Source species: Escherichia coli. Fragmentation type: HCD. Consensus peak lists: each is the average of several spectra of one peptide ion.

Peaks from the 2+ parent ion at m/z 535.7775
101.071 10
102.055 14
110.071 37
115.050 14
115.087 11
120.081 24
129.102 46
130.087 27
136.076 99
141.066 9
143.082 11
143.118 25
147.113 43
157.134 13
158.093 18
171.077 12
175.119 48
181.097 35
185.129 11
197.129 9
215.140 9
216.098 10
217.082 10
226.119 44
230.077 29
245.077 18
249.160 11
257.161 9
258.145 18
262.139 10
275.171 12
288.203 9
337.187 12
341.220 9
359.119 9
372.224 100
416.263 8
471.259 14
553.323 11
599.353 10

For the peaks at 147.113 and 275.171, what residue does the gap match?
The gap is 128.058, which matches glutamine (Q), residue mass 128.059.

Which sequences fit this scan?
1) GGDEINIPQK (confidence 99%)

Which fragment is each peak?
- 372.22: y3
- 129.10: y1-H2O
- 147.11: y1
- 230.08: b3
- 130.09: y1-NH3
- 258.15: y2-NH3
- 115.05: b2
- 102.06: E immonium
- 275.17: y2
- 101.07: Q immonium
- 599.35: y5
- 359.12: b4
- 257.16: y2-H2O
- 341.22: internal-INI

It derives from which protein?
Aldose sugar dehydrogenase YliI (yliI, P75804), residues 237 to 246.